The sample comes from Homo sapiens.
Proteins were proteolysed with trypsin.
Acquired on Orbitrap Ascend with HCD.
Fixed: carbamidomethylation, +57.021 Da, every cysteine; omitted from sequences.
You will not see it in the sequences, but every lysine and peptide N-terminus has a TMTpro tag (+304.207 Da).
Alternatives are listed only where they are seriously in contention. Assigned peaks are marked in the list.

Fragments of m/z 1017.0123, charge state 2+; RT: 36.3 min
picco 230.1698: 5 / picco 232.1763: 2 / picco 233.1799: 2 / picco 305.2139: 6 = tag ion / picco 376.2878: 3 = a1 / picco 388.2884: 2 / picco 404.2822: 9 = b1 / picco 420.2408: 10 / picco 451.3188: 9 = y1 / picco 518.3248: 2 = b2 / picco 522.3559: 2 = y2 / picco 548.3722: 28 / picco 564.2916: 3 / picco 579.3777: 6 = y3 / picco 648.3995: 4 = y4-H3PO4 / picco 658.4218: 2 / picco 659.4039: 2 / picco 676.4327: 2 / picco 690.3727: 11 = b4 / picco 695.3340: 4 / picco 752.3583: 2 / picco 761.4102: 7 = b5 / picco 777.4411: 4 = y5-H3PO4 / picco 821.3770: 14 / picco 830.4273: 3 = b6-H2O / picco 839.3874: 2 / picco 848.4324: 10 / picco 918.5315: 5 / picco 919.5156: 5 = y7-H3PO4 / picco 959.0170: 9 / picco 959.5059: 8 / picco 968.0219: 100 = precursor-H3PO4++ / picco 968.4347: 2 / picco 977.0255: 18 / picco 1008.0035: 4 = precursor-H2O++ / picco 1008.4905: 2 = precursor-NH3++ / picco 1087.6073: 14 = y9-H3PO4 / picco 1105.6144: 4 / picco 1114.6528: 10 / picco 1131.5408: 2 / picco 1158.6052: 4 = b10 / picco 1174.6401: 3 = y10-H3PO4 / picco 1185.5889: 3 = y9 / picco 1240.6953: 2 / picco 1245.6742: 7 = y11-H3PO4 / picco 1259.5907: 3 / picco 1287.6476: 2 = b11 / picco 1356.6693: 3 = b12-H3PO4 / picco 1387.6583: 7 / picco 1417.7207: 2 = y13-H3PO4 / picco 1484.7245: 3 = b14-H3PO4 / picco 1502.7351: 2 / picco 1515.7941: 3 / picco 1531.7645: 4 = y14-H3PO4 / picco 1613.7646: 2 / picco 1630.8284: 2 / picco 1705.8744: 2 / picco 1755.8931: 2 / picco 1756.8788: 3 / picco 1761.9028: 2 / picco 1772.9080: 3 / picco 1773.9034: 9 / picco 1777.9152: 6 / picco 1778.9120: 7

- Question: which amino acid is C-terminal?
  K, lysine.

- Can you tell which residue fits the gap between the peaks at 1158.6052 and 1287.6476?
  The observed gap, 129.0424, agrees with the residue mass of glutamate (E), 129.0426.

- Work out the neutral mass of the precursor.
  The m/z less the proton mass (1.00728), all multiplied by 2, is 2032.010 Da.

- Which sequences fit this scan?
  {"VNGDASPAAAES[+79.9663]GAK": "99%"}

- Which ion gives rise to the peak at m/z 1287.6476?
  What appears at m/z 1287.6476 is b11, namely the first 11 residues (VNGDASPAAAE), charge 1+.